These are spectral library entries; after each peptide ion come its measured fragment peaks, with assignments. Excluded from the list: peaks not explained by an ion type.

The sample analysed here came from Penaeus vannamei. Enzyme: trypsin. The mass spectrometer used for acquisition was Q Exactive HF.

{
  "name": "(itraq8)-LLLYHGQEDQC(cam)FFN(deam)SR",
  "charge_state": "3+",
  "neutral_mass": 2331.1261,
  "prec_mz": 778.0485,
  "peak_list": [[110.0713, 57, "H immonium"], [136.0755, 23, "Y immonium"], [175.1187, 14, "y1"], [195.0880, 5, "internal-HG"], [245.1223, 4, "y2-17"], [262.1503, 100, "y2"], [377.1777, 8, "y3"], [390.2981, 4, "a1"], [418.2932, 29, "b1"], [472.7955, 5, "b5^2"], [501.3054, 5, "b6^2"], [524.2448, 4, "y4"], [531.3777, 23, "b2"], [565.3326, 4, "b7^2"], [644.4625, 26, "b3"], [687.3739, 6, "b9^2"], [772.3769, 4, "precursor-17^3"], [807.5280, 17, "b4"], [959.4004, 4, "y7"], [1388.5509, 8, "y11"]]
}
Estimated probability: 99%

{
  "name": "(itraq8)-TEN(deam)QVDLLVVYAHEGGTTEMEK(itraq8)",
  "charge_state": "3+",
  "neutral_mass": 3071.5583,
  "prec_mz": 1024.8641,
  "peak_list": [[110.0713, 100, "H immonium"], [136.0755, 45, "Y immonium"], [305.2084, 51, "intact tag"], [406.2575, 21, "b1"], [451.3138, 59, "y1"], [535.3024, 41, "b2"], [650.3257, 98, "b3"], [711.8483, 21, "y10^2"], [778.3892, 31, "b4"], [992.4744, 71, "b6"], [1105.5631, 55, "b7"], [1156.5729, 56, "y8"], [1218.6461, 50, "b8"], [1285.6125, 31, "y9"], [1317.7057, 35, "b9"], [1416.7799, 23, "b10"], [1422.6849, 23, "y10"]]
}
Estimated probability: 99%